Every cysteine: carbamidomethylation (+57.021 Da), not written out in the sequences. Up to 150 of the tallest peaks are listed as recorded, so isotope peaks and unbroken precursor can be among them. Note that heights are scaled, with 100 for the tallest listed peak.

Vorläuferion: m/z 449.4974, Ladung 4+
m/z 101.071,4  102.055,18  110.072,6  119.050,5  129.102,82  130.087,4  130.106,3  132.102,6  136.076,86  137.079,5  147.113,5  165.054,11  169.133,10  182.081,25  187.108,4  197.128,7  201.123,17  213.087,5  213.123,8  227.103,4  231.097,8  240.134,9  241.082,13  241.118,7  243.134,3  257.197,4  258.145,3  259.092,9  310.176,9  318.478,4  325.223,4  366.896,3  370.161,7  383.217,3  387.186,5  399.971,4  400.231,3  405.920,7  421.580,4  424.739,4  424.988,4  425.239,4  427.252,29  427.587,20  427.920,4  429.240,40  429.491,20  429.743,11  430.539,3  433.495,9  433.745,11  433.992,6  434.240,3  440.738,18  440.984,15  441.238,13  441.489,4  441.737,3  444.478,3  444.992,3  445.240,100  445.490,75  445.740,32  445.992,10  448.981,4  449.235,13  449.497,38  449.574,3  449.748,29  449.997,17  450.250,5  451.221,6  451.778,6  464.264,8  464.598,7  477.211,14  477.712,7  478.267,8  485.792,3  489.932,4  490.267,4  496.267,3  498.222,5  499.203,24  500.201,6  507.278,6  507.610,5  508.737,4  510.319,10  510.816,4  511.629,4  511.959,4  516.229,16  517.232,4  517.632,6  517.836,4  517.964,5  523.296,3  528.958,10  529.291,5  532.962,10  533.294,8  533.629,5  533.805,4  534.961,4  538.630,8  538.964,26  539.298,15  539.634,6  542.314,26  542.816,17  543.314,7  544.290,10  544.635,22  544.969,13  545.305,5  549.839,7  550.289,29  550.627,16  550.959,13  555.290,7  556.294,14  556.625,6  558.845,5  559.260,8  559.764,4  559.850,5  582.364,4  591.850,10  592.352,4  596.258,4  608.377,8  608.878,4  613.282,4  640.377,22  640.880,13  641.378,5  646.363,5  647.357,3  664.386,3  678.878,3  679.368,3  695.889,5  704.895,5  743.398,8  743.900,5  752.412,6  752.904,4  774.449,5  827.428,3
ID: KEEEPVKKIM(ox)EKKY
Probability correct: 0.99
Formula: C80H135N19O25S
Theoretical neutral mass: 1793.9597 Da
Precursor error: +0.4 ppm
Share of listed intensity explained: 57%
Source protein: Heterogeneous nuclear ribonucleoprotein D0 (HNRNPD, Q14103)
Order taken from the database: I9-K12
Matched peaks: 102.055 immonium E | 136.076 immonium Y | 137.079 immonium Y isotope | 169.133 internal PV-CO | 182.081 y1 | 197.128 internal PV | 227.103 internal EP | 231.097 internal EE-CO | 240.134 b2-H2O | 241.082 internal EE-H2O | 241.118 b2-NH3 | 257.197 internal KK | 258.145 b2 | 259.092 internal EE | 310.176 y2 | 325.223 internal PVK | 370.161 b3-NH3 | 387.186 b3 | 427.252 y10³⁺ | 427.587 y10³⁺ isotope | 427.920 y10³⁺ 2nd isotope | 433.495 prec-CH4SO⁴⁺ | 433.745 prec-CH4SO⁴⁺ isotope | 433.992 prec-CH4SO⁴⁺ 2nd isotope | 434.240 prec-CH4SO⁴⁺ 3rd isotope | 444.992 prec-H2O⁴⁺ | 445.240 prec-NH3⁴⁺ | 445.490 prec-NH3⁴⁺ isotope | 445.740 prec-NH3⁴⁺ 2nd isotope | 445.992 prec-NH3⁴⁺ 3rd isotope | 449.497 prec⁴⁺ | 449.748 prec⁴⁺ isotope | 449.997 prec⁴⁺ 2nd isotope | 450.250 prec⁴⁺ 3rd isotope | 478.267 y7²⁺ | 498.222 b4-H2O | 499.203 b4-NH3 | 510.319 y8-CH4SO²⁺ | 510.816 y8-CH4SO²⁺ isotope | 516.229 b4 | 517.232 b4 isotope | 533.805 y8-NH3²⁺ | 538.630 b13³⁺ | 542.314 y8²⁺ | 542.816 y8²⁺ isotope | 543.314 y8²⁺ 2nd isotope | 550.289 y4-NH3 | 556.294 y13³⁺ | 556.625 y13³⁺ isotope | 559.850 y9-CH4SO²⁺ | 591.850 y9²⁺ | 592.352 y9²⁺ isotope | 596.258 b5-NH3 | 608.377 y10-CH4SO²⁺ | 608.878 y10-CH4SO²⁺ isotope | 613.282 b5 | 640.377 y10²⁺ | 640.880 y10²⁺ isotope | 641.378 y10²⁺ 2nd isotope | 695.889 y11-H2O²⁺ | 704.895 y11²⁺ | 743.398 b12²⁺ | 743.900 b12²⁺ isotope | 827.428 y6

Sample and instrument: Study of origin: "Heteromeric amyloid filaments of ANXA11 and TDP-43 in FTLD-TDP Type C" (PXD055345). This sample is of Homo sapiens origin. Protease: chymotrypsin. Mass spectrometer: Q Exactive Plus. Fragmentation method: HCD.